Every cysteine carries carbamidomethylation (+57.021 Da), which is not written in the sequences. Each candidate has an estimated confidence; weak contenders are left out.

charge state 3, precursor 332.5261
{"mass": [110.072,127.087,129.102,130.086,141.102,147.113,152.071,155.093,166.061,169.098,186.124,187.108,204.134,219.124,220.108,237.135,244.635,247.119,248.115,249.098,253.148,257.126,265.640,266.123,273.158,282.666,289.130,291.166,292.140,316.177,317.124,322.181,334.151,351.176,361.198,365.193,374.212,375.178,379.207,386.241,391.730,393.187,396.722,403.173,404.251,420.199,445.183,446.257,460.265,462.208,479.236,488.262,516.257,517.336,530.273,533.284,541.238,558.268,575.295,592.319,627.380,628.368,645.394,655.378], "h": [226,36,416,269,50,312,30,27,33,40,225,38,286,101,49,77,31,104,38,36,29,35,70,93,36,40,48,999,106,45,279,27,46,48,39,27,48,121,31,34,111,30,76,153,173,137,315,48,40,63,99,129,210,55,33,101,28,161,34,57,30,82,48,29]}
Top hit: NVHQLISGK, 99%
PTMs: none
Elemental formula: C43H74N14O13
Calculated mass: 994.5560 Da
Error: +0.5 ppm
Species: Homo sapiens
Residues the ladder does not order: N1-V2
Matched peaks:
- 147.113: y1 +K
- 204.134: y2 +G
- 291.166: y3 +S
- 404.251: y4 +I
- 517.336: y5 +L
- 645.394: y6 +Q
- 391.730: y7++ +H
- 351.176: b3 +NVH
- 479.236: b4 +Q
- 592.319: b5 +L
- 396.722: b7++ +IS
- 129.102: y1-H2O
- 130.086: y1-NH3
- 187.108: y2-NH3
- 273.158: y3-H2O
- 386.241: y4-H2O
- 627.380: y6-H2O
- 628.368: y6-NH3
- 334.151: b3-NH3
- 462.208: b4-NH3
- 575.295: b5-NH3
- 186.124: a2
- 237.135: int(VH)
- 266.123: int(HQ)
- 365.193: int(VHQ)
- 379.207: int(HQL)
- 110.072: immonium H

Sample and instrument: Derived from Homo sapiens. The experiment used HCD for fragmentation.